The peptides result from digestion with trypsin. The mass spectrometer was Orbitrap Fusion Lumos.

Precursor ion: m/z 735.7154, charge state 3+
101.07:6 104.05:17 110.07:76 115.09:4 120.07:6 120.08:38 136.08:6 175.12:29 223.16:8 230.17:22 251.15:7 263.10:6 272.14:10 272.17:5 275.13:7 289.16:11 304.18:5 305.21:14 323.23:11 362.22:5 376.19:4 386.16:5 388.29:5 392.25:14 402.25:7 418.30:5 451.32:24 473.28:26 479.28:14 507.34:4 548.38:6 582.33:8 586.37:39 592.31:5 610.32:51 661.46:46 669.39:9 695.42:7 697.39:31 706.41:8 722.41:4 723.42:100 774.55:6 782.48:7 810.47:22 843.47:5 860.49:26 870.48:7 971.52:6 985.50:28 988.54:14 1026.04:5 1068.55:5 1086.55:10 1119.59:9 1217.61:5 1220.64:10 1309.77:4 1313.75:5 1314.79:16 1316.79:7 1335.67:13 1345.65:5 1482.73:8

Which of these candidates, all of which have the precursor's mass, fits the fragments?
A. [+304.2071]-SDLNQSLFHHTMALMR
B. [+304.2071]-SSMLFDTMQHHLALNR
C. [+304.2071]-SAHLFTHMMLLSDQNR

Answer: B
b and y ion matches: 2 for A, 19 for B and 5 for C.

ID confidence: almost certain
Fragment matches:
101.07	Q immonium
104.05	M immonium
110.07	H immonium
120.08	F immonium
175.12	y1+
223.16	int. HL-CO
251.15	int. HL
263.10	int. FD
272.14	y2-NH3+
275.13	int. HH
289.16	y2+
305.21	intact tag
362.22	y6++
376.19	int. LFD
392.25	b1+
402.25	y3+
473.28	y4+
479.28	b2+
582.33	a3+
586.37	y5+
592.31	b3-H2O+
610.32	b3+
706.41	y6-NH3+
723.42	y6+
843.47	y7-NH3+
860.49	y7+
870.48	b5+
971.52	y8-NH3+
985.50	b6+
988.54	y8+
1068.55	b7-H2O+
1086.55	b7+
1119.59	y9+
1220.64	y10+
1335.67	y11+
1345.65	b9+